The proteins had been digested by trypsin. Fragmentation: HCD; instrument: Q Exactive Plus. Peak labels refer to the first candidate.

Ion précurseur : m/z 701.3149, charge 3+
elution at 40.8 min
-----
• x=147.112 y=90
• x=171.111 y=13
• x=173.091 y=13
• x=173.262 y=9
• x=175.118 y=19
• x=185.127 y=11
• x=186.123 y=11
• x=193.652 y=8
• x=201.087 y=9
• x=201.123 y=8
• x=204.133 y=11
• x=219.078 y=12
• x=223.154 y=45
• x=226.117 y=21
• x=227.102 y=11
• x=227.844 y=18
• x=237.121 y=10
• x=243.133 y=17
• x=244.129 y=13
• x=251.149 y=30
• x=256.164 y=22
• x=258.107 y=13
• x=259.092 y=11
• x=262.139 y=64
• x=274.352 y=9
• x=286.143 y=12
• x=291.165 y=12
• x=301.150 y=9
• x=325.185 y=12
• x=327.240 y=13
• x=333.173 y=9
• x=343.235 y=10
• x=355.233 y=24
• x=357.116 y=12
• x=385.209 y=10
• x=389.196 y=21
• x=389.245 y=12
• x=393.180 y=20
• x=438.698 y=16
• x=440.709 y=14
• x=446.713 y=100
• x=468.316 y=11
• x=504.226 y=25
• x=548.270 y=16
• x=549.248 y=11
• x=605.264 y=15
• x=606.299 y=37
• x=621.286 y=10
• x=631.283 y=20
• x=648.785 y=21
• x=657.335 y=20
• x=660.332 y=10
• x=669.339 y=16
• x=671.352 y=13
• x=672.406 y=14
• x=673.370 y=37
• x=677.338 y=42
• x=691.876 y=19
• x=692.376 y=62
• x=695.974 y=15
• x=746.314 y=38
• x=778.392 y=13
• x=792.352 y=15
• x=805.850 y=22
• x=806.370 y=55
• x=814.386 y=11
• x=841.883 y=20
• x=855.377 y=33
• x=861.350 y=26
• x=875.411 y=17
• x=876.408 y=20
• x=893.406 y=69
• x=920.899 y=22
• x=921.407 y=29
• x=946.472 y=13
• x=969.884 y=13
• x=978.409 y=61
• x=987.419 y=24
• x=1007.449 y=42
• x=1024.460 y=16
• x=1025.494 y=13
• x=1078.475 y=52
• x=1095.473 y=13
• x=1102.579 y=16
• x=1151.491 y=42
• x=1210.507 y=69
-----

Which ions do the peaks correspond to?
y(1) 147.112
y(2) 262.139
y(3) 393.180
y(5) 621.286
y(6)++ 389.196
y(7)++ 446.713
y(8) 1007.449
y(8)++ 504.226
y(9) 1078.475
y(10)++ 605.264
y(11)++ 648.785
b(5) 606.299
b(6) 677.338
b(7) 806.370
b(8) 893.406
b(9) 1024.460
b(10) 1095.473
b(11) 1210.507
b(14)++ 805.850
b(15)++ 855.377
b(16)++ 920.899
b(17)++ 978.409
y(2)-H2O 244.129
b(8)-H2O 875.411
b(8)-NH3++ 438.698
b(17)-NH3++ 969.884
internal AE-CO 173.091
internal AE 201.087
internal SM 219.078
b(16)++ isotope 921.407

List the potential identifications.
RYQSAAESMADDREVMDK
Chance of being right: 0.99
Other possibilities: nothing close